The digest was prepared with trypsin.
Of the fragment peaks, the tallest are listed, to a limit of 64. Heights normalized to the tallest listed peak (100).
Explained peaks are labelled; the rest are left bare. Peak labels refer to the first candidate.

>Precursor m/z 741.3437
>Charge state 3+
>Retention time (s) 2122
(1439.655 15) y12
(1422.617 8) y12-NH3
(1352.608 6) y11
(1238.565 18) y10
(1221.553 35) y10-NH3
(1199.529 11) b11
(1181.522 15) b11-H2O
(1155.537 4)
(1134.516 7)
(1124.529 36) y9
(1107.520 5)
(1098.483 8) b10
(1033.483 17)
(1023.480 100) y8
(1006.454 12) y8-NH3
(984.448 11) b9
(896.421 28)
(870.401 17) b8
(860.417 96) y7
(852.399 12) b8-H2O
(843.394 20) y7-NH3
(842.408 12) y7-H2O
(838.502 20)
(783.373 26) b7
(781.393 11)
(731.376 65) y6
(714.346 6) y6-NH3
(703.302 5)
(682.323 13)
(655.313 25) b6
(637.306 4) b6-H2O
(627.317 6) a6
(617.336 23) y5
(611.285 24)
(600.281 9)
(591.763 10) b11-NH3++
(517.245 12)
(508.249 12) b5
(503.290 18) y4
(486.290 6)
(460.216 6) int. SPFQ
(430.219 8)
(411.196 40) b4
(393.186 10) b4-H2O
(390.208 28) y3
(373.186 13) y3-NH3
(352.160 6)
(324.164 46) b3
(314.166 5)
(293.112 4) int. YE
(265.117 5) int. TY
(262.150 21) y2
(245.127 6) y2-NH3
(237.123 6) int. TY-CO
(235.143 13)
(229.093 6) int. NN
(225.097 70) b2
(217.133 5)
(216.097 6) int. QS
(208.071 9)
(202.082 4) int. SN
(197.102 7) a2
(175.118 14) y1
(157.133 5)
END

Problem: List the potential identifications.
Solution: SHVSPFQSNNTYENNLQSR (prob. 0.99)

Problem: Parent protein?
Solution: DEAD-box ATP-dependent RNA helicase 40 (RH40, Q9SQV1), residues 315 to 333; number of other genes with the same peptide: 2.

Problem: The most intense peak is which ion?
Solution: That's y8 at m/z 1023.480, in other words the last 8 residues (YENNLQSR), charge 1+.

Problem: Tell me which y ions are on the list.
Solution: y1, y2, y3, y4, y5, y6, y7, y8, y9, y10, y11 and y12.